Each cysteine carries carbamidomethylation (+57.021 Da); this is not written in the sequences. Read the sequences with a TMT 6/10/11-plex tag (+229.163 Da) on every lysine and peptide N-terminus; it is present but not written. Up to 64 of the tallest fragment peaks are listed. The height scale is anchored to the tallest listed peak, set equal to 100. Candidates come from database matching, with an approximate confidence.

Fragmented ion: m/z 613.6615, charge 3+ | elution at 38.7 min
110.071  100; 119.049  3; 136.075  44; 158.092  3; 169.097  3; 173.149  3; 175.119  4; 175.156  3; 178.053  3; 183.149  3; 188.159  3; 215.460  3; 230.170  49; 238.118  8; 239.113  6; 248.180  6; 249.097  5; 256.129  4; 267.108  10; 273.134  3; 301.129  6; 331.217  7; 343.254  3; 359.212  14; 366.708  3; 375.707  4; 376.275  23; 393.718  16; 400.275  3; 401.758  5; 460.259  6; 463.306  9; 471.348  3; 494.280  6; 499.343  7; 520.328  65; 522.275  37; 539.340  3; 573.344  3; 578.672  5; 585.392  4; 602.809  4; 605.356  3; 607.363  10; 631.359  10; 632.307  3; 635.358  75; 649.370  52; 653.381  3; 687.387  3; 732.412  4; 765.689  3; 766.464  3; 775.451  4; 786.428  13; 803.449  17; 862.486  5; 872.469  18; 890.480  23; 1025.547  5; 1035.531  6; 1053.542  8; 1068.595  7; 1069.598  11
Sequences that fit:
* EYLPASYHEGSK (secure, 99%)
Modifications: only the fixed ones | Formula: C78[13C]8H129N17[15N]2O25 | Calculated mass: 1837.9616 Da | Precursor mass error: +0.6 ppm | Cleavages seen: 11 of 11 | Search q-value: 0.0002 | Measured neutral mass: 1837.963 Da | Order not shown by the fragments: none
Peak identities:
- 110.071: imm. H
- 136.075: imm. Y
- 169.097: int PA
- 230.170: cleaved tag
- 238.118: int PAS-H2O
- 239.113: int HE-CO
- 249.097: int HE-H2O
- 256.129: int PAS
- 267.108: int HE
- 273.134: int YH-CO
- 301.129: int YH
- 331.217: a1
- 359.212: b1
- 376.275: y1
- 393.718: y5(2+)
- 463.306: y2
- 494.280: a2
- 520.328: y3
- 522.275: b2
- 602.809: y9(2+)
- 607.363: a3
- 631.359: y4-H2O
- 635.358: b3
- 649.370: y4
- 732.412: b4
- 775.451: a5
- 786.428: y5
- 803.449: b5
- 862.486: a6
- 872.469: b6-H2O
- 890.480: b6
- 1025.547: a7
- 1035.531: b7-H2O
- 1053.542: b7

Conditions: Proteolysis: trypsin.